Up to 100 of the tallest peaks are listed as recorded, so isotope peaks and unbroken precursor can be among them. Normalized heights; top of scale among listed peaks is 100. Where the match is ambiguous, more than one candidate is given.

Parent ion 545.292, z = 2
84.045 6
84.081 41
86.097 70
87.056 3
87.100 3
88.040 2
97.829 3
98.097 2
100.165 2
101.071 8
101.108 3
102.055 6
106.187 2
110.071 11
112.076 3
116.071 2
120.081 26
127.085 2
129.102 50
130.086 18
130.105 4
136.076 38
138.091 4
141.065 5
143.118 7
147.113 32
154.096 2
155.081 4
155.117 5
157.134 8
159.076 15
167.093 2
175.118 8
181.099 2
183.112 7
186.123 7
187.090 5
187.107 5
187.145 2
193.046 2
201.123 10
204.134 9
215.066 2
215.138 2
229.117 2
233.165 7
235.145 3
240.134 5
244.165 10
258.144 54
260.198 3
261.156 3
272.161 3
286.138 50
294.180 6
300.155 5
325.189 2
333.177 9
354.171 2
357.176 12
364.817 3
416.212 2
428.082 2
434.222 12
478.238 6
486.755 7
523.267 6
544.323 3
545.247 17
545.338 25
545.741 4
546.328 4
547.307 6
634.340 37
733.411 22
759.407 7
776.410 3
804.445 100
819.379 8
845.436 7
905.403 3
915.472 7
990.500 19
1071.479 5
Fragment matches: 804.45 (y8), 86.10 (immonium L/I), 258.14 (a2), 129.10 (y1-H2O), 286.14 (b2), 84.08 (immonium K-NH3), 634.34 (y6), 147.11 (y1), 733.41 (y7), 990.50 (y9), 130.09 (y1-NH3), 159.08 (int(TG)), 434.22 (y4), 357.18 (b3), 201.12 (int(SL)), 333.18 (y3), 183.11 (int(SL-H2O)), 486.76 (y9-H2O 2+), 84.05 (immonium E-H2O), 102.06 (immonium E), 547.31 (y5), 187.11 (int(VS)), 141.07 (int(TG-H2O)), 130.11 (y1-H2O iso1), 272.16 (int(LTG)), 101.11 (immonium K), 87.10 (immonium L/I iso1), 416.21 (y4-H2O), 215.14 (int(LT)), 187.15 (int(LT-CO))
Best candidate: VE[Carbamidomethyl]AVSLTGEK (prob. 70%); else [Carbamidomethyl]-VEAVSLTGEK (prob. 15%)
Organism: Flavobacterium johnsoniae | Precursor neutral mass: 1088.569 Da

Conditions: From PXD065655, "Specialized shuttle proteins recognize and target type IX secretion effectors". Taxonomy: Flavobacterium johnsoniae. Recorded for this sample: strain: CJ1827 (streptomycin-resistant derivative of ATCC 17061); material: cell lysate; medium: Casitone Yeast Extract (CYE); extract: anti-GFP co-immunoprecipitation after DSSO cross-linking. Digestion: trypsin. Which instrument? Q Exactive Plus. These are deconvoluted peaks, so an ion of higher charge, the precursor included, can appear at its 1+ m/z.